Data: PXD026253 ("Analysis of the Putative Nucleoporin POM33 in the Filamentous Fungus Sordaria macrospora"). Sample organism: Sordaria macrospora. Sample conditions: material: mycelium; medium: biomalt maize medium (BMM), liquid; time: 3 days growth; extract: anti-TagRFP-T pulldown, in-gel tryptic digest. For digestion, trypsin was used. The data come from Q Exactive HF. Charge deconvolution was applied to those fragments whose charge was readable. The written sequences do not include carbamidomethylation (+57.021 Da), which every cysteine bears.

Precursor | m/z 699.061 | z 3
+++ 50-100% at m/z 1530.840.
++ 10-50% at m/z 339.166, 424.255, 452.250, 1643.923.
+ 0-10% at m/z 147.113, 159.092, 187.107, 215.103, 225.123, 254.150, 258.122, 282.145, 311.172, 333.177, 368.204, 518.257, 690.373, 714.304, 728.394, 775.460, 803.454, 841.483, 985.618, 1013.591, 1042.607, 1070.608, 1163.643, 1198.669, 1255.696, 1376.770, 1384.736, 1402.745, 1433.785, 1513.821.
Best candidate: (-17.03)-QLGGLLPGGRPPQLPLGQGEK, probability 99%
Modifications: cyclisation to pyroglutamate on the N-terminus; Monoisotopic mass: 2094.1586 Da; Cleavages seen: 13 of 20; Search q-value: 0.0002; Species: Sordaria macrospora; Observed mass: 2094.161 Da
Marked peaks:
147.113,y1
225.123,b2
254.150,a3
282.145,b3
311.172,a4
333.177,y3
339.166,b4
368.204,int PGGR
424.255,a5
452.250,b5
518.257,y5
728.394,y7
841.483,y8
1163.643,y11
1376.770,y13
1433.785,y14
1513.821,y15-NH3
1530.840,y15
1643.923,y16